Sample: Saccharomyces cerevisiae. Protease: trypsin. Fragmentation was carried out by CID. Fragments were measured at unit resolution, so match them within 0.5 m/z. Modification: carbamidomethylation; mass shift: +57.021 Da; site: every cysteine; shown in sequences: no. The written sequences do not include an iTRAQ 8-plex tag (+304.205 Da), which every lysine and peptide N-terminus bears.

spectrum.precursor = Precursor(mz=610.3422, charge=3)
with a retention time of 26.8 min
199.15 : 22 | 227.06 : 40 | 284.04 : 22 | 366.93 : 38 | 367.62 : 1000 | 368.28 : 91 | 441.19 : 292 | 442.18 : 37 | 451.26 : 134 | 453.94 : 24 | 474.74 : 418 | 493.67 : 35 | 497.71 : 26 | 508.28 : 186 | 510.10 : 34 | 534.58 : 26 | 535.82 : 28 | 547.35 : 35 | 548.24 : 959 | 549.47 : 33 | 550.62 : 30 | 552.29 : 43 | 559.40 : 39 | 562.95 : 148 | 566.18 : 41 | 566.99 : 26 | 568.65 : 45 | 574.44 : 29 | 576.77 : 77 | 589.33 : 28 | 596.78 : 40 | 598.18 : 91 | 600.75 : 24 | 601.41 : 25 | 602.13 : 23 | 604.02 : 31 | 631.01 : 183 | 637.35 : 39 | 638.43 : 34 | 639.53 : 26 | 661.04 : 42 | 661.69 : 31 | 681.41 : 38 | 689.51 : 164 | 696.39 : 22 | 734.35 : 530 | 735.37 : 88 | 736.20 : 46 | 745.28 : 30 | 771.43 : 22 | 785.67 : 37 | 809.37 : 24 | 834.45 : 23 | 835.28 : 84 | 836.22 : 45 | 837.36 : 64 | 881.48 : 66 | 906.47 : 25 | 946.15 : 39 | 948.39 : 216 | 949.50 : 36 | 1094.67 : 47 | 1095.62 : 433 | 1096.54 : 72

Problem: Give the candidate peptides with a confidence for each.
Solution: QLCEIFPEGK (confident, 99%)

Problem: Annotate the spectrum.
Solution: 367.62 [y4++] | 441.19 [y5++] | 451.26 [y1] | 474.74 [b5++] | 497.71 [y6++] | 508.28 [y2] | 548.24 [b6++] | 596.78 [b7++] | 637.35 [y3] | 734.35 [y4] | 735.37 [y4 M+1] | 835.28 [b4] | 836.22 [b4 M+1] | 881.48 [y5] | 948.39 [b5] | 949.50 [b5 M+1] | 1095.62 [b6] | 1096.54 [b6 M+1]

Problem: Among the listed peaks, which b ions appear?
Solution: b4, b5, b6 and b7.